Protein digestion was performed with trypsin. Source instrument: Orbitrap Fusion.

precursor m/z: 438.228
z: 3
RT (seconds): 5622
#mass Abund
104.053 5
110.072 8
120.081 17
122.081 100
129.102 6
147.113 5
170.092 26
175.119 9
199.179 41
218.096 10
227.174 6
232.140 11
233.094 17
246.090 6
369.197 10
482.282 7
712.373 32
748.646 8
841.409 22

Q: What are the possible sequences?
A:
* LLNMEETLHGR: near certain, 99%

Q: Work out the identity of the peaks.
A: y1 175.119; y2 232.140; y3 369.197; y4 482.282; y6 712.373; y7 841.409; b2 227.174; a2 199.179; internal NM-CO 218.096; internal NM 246.090; imm(M) 104.053; imm(H) 110.072

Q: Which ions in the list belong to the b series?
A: b2.

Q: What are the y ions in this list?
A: y1, y2, y3, y4, y6 and y7.

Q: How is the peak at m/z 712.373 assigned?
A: m/z 712.373 is assigned as y6, that is, the last 6 residues (ETLHGR), charge 1+.